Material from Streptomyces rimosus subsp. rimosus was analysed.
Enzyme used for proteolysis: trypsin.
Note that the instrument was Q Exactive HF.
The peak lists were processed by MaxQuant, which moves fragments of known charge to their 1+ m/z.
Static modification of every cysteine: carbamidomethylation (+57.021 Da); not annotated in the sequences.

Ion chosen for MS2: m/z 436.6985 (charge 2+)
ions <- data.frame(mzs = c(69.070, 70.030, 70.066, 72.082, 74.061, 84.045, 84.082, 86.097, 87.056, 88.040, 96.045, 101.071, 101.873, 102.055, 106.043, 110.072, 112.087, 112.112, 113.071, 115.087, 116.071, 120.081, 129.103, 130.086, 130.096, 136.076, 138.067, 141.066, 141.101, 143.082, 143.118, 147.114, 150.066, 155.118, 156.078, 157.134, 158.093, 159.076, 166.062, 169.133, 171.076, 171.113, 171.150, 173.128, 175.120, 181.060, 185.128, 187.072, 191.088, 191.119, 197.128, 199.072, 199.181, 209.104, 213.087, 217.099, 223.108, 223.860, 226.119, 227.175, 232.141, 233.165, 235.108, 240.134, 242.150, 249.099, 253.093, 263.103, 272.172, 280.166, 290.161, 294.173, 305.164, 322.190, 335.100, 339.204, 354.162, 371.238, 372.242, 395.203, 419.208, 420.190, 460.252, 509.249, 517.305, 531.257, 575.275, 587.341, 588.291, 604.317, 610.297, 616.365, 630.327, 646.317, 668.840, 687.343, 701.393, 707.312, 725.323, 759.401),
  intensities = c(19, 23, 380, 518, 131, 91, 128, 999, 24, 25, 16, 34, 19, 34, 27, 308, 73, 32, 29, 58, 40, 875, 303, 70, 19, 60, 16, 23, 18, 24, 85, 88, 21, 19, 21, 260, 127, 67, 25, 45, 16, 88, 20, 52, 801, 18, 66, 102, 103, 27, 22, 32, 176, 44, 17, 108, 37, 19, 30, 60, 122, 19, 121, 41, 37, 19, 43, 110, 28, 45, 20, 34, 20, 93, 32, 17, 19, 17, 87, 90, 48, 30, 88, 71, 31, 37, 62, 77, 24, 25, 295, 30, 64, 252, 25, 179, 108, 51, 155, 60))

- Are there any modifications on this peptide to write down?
  No, there is none to report.

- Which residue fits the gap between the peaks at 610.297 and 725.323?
  gap=115.026; residue=aspartate (D); residue mass=115.027

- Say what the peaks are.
  175.12 is y1, 232.14 is y2, 395.20 is y3, 509.25 is y4, 610.30 is y5, 725.32 is y6, 263.10 is b2, 158.09 is y1-NH3, 707.31 is y6-H2O, 354.16 is y6-H2O^2+, 235.11 is a2, 74.06 is immonium T, 87.06 is immonium N, 88.04 is immonium D, 112.09 is immonium R-NH3, 120.08 is immonium F, 136.08 is immonium Y

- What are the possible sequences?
  FDTNYGR [0.99]

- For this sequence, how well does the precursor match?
  The mass error is 0.0 ppm, as the calculated m/z is 436.6985.

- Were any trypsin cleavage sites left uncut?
  No missed sites.